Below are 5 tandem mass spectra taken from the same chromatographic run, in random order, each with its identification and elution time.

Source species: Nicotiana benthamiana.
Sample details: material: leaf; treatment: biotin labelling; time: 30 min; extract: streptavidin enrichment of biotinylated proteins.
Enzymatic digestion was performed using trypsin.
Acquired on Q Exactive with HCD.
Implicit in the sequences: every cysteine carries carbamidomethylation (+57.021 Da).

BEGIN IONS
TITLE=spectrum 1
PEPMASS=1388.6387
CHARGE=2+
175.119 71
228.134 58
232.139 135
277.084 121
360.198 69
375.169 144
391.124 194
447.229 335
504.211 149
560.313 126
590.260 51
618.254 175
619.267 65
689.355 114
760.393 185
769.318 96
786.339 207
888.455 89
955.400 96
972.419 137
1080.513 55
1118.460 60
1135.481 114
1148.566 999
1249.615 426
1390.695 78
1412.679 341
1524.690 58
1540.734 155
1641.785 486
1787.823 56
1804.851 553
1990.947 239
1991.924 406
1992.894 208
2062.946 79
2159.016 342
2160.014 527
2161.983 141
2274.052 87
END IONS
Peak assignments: y1 (175.119), y2 (232.139), y3 (360.198), y4 (447.229), y5 (560.313), y6 (689.355), y7 (760.393), y8 (888.455), y10 (1148.566), y11 (1249.615), y12 (1412.679), y13 (1540.734), y14 (1641.785), y15 (1804.851), y18 (2159.016), b2 (228.134), b3 (375.169), b4 (504.211), b5 (618.254), b7 (786.339), b8 (972.419), b9 (1135.481), y15-NH3 (1787.823), b7-NH3 (769.318), b8-NH3 (955.400), b9-NH3 (1118.460), a5 (590.260), int. M[Oxidation]E (277.084), int. M[Oxidation]EN (391.124), y18 M+1 (2160.014)
Candidate peptides:
* NIM[Oxidation]ENPAWYTQYTPYQAEISQGR	0.99
tR = 37.6 min

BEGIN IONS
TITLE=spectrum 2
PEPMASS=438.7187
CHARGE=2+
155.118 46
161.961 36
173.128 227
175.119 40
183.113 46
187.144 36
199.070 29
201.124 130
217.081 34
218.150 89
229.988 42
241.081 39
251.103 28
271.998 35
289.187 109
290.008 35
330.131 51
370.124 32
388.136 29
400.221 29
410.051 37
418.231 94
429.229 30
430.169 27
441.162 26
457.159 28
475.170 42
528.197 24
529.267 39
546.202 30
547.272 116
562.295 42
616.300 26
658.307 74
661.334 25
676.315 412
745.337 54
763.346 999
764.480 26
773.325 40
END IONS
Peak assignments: y2 (218.150), y3 (289.187), y4 (418.231), y5 (547.272), y6 (676.315), y7 (763.346), b2 (201.124), y4-H2O (400.221), y5-H2O (529.267), y6-H2O (658.307), y7-H2O (745.337), b2-H2O (183.113), a2 (173.128), int. SE-H2O (199.070), int. SE (217.081), int. EEA (330.131), int. EEE-H2O (370.124), int. EEE (388.136), int. SEEE (475.170)
Candidate peptides:
* LSEEEAAK	0.99
tR = 10.1 min

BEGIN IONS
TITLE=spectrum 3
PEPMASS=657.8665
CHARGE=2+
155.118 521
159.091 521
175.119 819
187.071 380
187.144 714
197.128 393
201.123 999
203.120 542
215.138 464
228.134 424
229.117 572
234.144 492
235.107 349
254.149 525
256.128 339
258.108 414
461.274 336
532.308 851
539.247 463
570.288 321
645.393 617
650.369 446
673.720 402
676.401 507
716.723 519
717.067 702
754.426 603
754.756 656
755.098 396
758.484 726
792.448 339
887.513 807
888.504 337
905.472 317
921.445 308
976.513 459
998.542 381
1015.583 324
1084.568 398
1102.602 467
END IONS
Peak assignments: y2 (234.144), y4 (461.274), y5 (532.308), y6 (645.393), y7 (758.484), y8 (887.513), y9 (1015.583), b2 (187.071), y9-NH3 (998.542), b5-H2O (539.247)
Candidate peptides:
* EGIQELIANLSK	0.99
tR = 42.5 min

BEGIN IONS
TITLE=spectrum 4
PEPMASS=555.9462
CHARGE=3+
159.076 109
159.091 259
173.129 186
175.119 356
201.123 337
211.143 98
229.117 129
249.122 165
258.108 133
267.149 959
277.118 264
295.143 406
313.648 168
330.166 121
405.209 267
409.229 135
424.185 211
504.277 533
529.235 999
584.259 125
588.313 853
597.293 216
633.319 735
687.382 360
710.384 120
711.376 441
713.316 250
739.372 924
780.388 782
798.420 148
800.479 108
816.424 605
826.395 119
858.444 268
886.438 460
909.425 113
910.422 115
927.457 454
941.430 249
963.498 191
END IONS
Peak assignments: y1 (175.119), y3 (405.209), y4 (504.277), y5 (633.319), y6 (780.388), y7 (927.457), b5 (529.235), b6^2+ (313.648), b7 (739.372), b8 (886.438), y7-NH3 (910.422), a7 (711.376), a8 (858.444), int. VT-CO (173.129), int. VT (201.123), int. PL (211.143), int. EV (229.117), int. FE-CO (249.122), int. FF-CO (267.149), int. FE (277.118), int. FF (295.143), int. EVT (330.166), int. FFE (424.185)
Candidate peptides:
* REDAGPLFFEVTER	0.99
tR = 34.6 min

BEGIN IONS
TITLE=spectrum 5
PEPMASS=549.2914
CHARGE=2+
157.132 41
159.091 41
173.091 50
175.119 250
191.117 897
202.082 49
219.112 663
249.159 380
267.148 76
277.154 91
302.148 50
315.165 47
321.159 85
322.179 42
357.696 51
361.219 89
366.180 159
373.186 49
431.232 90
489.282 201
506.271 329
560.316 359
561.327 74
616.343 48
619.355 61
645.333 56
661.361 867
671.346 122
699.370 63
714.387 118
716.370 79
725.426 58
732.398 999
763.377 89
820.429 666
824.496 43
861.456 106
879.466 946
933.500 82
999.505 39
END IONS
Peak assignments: y1 (175.119), y3 (361.219), y4 (489.282), y5 (560.316), y6 (661.361), y7 (732.398), y8 (879.466), b2 (219.112), b3 (366.180), y6-H2O^2+ (322.179), y7-H2O (714.387), y7-H2O^2+ (357.696), y8-H2O (861.456), y8-H2O^2+ (431.232), a2 (191.117), int. AT (173.091), int. QSV (315.165)
Candidate peptides:
* AFFATAQSVR	0.99
tR = 23.7 min